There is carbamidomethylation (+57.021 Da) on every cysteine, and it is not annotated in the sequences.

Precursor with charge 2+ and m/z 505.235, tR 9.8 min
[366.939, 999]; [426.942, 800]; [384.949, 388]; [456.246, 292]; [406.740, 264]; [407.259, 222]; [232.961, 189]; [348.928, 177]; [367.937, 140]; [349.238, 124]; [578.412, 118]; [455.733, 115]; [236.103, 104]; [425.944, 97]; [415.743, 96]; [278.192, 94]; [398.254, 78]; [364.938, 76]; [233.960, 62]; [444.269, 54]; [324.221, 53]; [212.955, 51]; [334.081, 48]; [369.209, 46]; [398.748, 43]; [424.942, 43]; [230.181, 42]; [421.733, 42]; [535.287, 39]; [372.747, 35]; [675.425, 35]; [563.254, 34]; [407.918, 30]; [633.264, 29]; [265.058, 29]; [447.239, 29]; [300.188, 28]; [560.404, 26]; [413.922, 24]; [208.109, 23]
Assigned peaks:
265.058 → b2
324.221 → y6-98(2+)
334.081 → b3-98
349.238 → y3
372.747 → y7-98(2+)
421.733 → y7(2+)
456.246 → parent-98(2+)
560.404 → y5-18
563.254 → b5-98
578.412 → y5
Best hit: S[Phospho]PS[Phospho]PK[Label:2H(4)]PTK[Label:2H(4)]
Confidence: medium, 75%
Could also be: something else - very low, 25%
Observed mass: 1008.455 Da

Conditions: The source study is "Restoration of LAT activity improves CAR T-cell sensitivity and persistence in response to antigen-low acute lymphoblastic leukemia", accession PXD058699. The material is from Homo sapiens. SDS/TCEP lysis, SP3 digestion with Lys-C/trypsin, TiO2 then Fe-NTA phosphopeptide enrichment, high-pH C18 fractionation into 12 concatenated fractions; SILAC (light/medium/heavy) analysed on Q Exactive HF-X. Conditions of this sample: strain: Jurkat (CD22BBz CAR clone) co-incubated with NALM6; material: cells; time: 15 min co-incubation; extract: phosphopeptides (TiO2 and Fe-NTA enrichment); fraction: high pH fraction 11. Digestion of the proteins employed trypsin. Fragment spectra were generated by HCD and measured on Q Exactive HF-X.